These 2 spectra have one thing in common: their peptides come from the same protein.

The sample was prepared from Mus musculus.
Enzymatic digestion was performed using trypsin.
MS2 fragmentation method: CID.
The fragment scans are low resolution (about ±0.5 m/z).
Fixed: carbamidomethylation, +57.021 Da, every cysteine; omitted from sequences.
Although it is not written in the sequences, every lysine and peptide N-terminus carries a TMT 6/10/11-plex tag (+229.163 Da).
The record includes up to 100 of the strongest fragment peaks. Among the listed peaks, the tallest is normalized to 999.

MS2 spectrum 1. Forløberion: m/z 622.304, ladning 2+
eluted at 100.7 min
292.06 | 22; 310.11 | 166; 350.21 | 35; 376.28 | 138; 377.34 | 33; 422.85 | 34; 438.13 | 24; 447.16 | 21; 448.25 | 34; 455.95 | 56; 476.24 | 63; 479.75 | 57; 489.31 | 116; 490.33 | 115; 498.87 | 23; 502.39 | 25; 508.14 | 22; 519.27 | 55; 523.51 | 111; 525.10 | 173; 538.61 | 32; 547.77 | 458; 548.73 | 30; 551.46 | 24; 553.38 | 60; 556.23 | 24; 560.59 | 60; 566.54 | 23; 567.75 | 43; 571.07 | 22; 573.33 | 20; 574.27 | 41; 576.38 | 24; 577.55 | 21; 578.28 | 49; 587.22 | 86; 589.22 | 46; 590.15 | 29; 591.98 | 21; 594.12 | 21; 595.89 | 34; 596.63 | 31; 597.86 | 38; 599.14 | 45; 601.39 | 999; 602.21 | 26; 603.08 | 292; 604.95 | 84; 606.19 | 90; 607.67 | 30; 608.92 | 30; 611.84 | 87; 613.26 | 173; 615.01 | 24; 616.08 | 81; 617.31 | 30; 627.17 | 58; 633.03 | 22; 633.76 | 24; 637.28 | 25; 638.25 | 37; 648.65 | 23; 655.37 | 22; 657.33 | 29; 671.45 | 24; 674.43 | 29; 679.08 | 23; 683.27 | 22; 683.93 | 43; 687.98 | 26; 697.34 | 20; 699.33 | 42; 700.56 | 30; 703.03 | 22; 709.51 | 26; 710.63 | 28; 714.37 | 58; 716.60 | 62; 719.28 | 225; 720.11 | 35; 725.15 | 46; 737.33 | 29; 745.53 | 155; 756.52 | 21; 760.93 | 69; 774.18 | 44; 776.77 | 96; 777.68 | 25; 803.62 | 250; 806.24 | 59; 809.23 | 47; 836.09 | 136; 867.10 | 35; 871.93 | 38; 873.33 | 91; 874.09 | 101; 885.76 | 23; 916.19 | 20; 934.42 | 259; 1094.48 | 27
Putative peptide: FAASISQCM
Reliability: firm, 99%
Annotation: 310.11 = y2; 438.13 = y3; 448.25 = b2; 519.27 = b3; 525.10 = y4; 606.19 = b4; 613.26 = precursor-H2O++; 638.25 = y5; 719.28 = b5; 720.11 = b5 M+1; 725.15 = y6; 934.42 = b7; 1094.48 = b8

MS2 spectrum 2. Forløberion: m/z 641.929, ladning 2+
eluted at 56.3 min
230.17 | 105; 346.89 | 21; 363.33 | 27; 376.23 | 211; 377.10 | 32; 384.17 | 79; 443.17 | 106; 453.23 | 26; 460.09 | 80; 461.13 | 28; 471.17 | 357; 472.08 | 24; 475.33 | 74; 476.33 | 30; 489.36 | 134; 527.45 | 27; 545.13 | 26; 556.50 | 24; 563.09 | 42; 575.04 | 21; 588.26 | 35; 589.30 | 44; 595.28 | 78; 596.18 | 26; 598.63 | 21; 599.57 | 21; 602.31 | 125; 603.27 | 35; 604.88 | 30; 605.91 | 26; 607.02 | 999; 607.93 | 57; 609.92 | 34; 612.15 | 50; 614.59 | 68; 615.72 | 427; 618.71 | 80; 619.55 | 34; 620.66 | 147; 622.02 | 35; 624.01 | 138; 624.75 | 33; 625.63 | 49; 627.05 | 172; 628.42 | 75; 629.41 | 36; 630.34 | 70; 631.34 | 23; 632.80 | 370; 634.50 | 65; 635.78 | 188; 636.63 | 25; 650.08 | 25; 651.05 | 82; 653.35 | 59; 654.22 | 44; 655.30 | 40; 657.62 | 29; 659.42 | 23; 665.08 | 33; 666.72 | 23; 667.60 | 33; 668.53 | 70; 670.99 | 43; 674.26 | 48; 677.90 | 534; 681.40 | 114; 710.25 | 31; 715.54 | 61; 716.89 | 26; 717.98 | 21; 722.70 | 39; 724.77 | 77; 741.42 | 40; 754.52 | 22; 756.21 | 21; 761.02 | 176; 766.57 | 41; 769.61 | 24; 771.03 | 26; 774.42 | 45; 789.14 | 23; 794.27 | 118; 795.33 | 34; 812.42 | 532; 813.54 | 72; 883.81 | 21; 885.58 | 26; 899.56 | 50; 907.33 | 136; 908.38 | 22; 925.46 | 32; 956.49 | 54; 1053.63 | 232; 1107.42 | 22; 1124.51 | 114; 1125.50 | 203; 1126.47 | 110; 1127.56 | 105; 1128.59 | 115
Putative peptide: PGSPIILK
Reliability: firm, 99%
Annotation: 376.23 = y1; 377.10 = y1 M+1; 384.17 = b2; 443.17 = a3; 453.23 = b3-H2O; 471.17 = b3; 472.08 = b3 M+1; 489.36 = y2; 602.31 = y3; 603.27 = y3 M+1; 632.80 = precursor-H2O++; 681.40 = b5; 715.54 = y4; 794.27 = b6; 795.33 = b6 M+1; 812.42 = y5; 813.54 = y5 M+1; 899.56 = y6; 907.33 = b7; 908.38 = b7 M+1; 956.49 = y7

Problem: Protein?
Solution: Plexin-A2 (Plxna2, P70207).